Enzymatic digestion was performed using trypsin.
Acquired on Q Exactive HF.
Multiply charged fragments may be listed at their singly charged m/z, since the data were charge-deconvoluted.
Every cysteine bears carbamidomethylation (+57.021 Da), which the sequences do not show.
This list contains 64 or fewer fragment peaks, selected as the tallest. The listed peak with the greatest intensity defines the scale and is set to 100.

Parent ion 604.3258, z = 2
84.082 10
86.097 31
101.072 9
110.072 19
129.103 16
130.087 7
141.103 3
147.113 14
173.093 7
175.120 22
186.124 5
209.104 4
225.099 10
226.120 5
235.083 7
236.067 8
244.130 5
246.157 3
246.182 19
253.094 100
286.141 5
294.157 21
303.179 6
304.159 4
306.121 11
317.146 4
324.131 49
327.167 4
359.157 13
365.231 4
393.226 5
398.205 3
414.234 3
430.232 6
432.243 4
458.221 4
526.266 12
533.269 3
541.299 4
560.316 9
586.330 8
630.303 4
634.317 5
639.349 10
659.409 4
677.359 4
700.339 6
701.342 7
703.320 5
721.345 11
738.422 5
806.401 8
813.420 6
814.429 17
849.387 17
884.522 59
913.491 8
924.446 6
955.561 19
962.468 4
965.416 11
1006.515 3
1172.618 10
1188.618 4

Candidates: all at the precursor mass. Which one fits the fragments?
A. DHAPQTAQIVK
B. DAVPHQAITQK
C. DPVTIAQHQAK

Answer: A (DHAPQTAQIVK).

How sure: very high, 99%
Explained peaks: 84.082: imm. K-NH3 | 86.097: imm. L/I | 101.072: imm. Q | 110.072: imm. H | 129.103: y1-H2O | 130.087: y1-NH3 | 147.113: y1 | 173.093: internal-TA | 209.104: internal-HA | 225.099: a2 | 226.120: internal-PQ | 235.083: b2-H2O | 246.182: y2 | 253.094: b2 | 306.121: b3-H2O | 324.131: b3 | 327.167: internal-PQT | 398.205: internal-APQT | 414.234: internal-TAQI | 526.266: internal-PQTAQ | 639.349: internal-PQTAQI | 659.409: y6 | 703.320: b7-H2O | 849.387: b8 | 884.522: y8 | 955.561: y9 | 962.468: b9